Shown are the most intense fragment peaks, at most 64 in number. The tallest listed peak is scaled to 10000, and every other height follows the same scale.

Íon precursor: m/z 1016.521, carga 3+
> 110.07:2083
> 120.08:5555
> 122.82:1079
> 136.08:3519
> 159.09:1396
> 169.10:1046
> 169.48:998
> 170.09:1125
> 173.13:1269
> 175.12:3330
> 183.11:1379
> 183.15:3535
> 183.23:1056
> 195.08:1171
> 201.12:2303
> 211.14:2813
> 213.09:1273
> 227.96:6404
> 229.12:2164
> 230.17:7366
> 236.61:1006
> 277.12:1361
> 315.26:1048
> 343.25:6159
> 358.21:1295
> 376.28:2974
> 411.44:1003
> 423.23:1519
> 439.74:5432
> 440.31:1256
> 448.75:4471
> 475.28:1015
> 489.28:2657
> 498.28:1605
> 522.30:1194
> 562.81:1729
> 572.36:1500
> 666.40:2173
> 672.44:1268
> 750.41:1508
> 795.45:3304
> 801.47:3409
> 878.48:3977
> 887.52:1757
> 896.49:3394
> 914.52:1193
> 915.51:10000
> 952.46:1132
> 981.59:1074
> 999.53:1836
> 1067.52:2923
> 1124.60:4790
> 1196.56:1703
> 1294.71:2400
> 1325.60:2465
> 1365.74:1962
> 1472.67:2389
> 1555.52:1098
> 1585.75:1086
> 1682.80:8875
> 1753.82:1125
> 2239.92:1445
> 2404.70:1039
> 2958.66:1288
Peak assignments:
y1 +R	175.12
y3 +FT	423.23
y4 +V	522.30
y6 +VE	750.41
y9 +GME	1067.52
y10 +E	1196.56
y11 +E	1325.60
y12 +F	1472.67
y13 +I	1585.75
y14 +P	1682.80
b1 +(tmt)-L	343.25
b2 +P	440.31
b4 +PE	666.40
b5 +E	795.45
b6 +T	896.49
b8 +VE	1124.60
b10 +VA	1294.71
b11 +A	1365.74
b6-H2O	878.48
a1	315.26
AP internal	169.10
TV-CO internal	173.13
TV-H2O internal	183.11
PI-CO internal	183.15
TV internal	201.12
PI internal	211.14
VE internal	229.12
FE internal	277.12
PIF internal	358.21
immonium F	120.08
whole tag	230.17
Match: (tmt)-LPPEETVEVAAPIFEEGMEVEVFTR
Assignment confidence: very high, 99%
Not ruled out: none
Modified residues: a TMT 6/10/11-plex tag on the N-terminus
Theoretical neutral mass: 3046.5412 Da
Matched intensity: 55%
Protein match: Fragile X messenger ribonucleoprotein 1 homolog (Fmr1, Q9NFU0)
Residues the ladder does not order: P3-E4, V7-E8, V9-A10, G17-E19, V20-E21, F23-T24

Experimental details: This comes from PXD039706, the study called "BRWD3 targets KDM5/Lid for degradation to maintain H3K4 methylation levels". This one is from Drosophila melanogaster. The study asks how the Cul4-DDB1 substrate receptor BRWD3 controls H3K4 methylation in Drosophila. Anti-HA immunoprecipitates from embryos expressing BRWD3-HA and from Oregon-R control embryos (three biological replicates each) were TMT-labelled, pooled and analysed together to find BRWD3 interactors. Sample details: material: embryos; time: 18-24 h after egg laying; extract: anti-HA immunoprecipitation; mixed conditions: BRWD3-HA IP and Oregon-R control IP, 3 replicates each. Enzyme: trypsin. Precursors were fragmented using HCD; instrument: Orbitrap Fusion.